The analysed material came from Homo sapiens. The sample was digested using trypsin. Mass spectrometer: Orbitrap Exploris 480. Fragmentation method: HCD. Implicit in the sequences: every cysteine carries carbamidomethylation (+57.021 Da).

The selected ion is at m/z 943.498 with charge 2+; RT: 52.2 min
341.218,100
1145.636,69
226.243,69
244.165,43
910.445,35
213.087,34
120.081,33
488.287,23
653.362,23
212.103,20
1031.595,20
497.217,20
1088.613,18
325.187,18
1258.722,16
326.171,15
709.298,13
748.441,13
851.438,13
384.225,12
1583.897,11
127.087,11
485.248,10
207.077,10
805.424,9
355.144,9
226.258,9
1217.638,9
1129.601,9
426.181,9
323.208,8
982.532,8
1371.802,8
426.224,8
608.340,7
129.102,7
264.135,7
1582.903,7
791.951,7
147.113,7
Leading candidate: CAAPDLLGGPSVFIFPPK (confidence 99%)
PTMs: only the fixed ones
Monoisotopic mass: 1884.9808 Da
Matched intensity: 60%
Cleavages seen: 11 of 17
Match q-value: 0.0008
Observed mass: 1884.981 Da
Peptide ends: one end was not made by the enzyme
Order taken from the database: C1-A3, P4-D5, P10-V12, F13-I14
Identified fragments: 147.113: y1, 244.165: y2, 341.218: y3, 488.287: y4, 748.441: y6, 1031.595: y9, 1088.613: y10, 1145.636: y11, 1258.722: y12, 1371.802: y13, 1583.897: y15, 129.102: y1-H2O, 323.208: y3-H2O, 212.103: int GGP, 213.087: int PD, 325.187: int LGGP, 326.171: int PDL, 120.081: immonium F